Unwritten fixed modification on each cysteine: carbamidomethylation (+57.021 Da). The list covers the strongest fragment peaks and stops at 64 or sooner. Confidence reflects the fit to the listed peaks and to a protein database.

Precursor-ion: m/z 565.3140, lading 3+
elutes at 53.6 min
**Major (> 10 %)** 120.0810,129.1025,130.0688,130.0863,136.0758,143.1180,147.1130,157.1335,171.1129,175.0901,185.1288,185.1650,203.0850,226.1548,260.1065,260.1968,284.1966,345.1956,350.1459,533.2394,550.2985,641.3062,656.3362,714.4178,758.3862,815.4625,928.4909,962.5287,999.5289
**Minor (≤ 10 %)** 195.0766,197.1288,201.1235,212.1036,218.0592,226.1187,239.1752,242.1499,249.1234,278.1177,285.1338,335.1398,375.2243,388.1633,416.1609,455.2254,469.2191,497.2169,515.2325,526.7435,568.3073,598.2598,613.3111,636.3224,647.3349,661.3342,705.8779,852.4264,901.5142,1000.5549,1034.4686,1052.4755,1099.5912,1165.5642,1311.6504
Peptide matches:
* VAIVPDHFTPNKDIK (prob. 0.99)
Mods: none | Precursor mass error: +0.2 ppm | Share of listed intensity explained: 35% | Observed mass: 1692.920 Da | Order taken from the database: V1-A2, P5-D6, P10-K12
Fragment ions: 147.1130 y(1) +K | 260.1968 y(2) +I | 375.2243 y(3) +D | 714.4178 y(6) +PNK | 815.4625 y(7) +T | 962.5287 y(8) +F | 1099.5912 y(9) +H | 550.2985 y(9)++ | 656.3362 y(11)++ +PD | 705.8779 y(12)++ +V | 171.1129 b(2) +VA | 284.1966 b(3) +I | 129.1025 y(1)-H2O | 130.0863 y(1)-NH3 | 647.3349 y(11)-H2O++ | 143.1180 a(2) | 350.1459 internal PDH | 455.2254 internal PNKD | 497.2169 internal PDHF | 568.3073 internal PNKDI | 598.2598 internal PDHFT | 120.0810 F immonium

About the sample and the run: The sample: organism: Clostridium kluyveri-dominated enrichment culture; material: cell pellet; medium: mineral medium. Enzyme: trypsin. Tandem mass spectra were obtained on Q Exactive by means of HCD fragmentation.